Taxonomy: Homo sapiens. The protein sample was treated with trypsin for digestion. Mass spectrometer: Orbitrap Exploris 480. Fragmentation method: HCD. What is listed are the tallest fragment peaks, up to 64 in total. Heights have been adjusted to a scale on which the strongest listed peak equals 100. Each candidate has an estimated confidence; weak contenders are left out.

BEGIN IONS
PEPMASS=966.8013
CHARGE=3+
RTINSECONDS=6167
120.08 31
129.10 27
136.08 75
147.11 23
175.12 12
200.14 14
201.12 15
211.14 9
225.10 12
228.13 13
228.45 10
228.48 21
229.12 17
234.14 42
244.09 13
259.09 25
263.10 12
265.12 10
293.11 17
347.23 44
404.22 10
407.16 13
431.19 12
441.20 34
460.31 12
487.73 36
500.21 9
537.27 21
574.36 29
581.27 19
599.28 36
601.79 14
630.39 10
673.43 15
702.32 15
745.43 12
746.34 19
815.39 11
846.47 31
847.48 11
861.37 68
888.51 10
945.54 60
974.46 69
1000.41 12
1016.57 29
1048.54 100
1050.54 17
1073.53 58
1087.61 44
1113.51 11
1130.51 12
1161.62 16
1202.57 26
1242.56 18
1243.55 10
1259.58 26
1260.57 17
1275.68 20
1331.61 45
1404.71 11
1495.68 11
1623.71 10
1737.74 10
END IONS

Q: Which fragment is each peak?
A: y1 +K at 147.11 | y2 +S at 234.14 | y3 +L at 347.23 | y4 +I at 460.31 | y5 +N at 574.36 | y6 +V at 673.43 | y8 +SQ at 888.51 | y9 +G at 945.54 | y10 +C at 1048.54 | y11 +I at 1161.62 | y12 +N at 1275.68 | y13 +E at 1404.71 | b2 +HS at 225.10 | b5 +SST at 500.21 | b6 +V at 599.28 | b7 +F at 746.34 | b8 +D at 861.37 | b8(2+) at 431.19 | b9 +L at 974.46 | b9(2+) at 487.73 | b10 +V at 1073.53 | b10(2+) at 537.27 | b11 +E at 1202.57 | b11(2+) at 601.79 | b12 +E at 1331.61 | b14 +YE at 1623.71 | b15 +N at 1737.74 | y1-H2O at 129.10 | b6-H2O at 581.27 | int NI-CO at 200.14 | int TV at 201.12 | int NI at 228.13 | int DL at 229.12 | int EN at 244.09 | int EE at 259.09 | int FD at 263.10 | int EY-CO at 265.12 | int EY at 293.11 | int YEN at 407.16 | F immonium at 120.08 | Y immonium at 136.08

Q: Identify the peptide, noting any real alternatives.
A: HSSSTVFDLVEEYENICGSQVNILSK [almost certain, 99%]

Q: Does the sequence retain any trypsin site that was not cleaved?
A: None.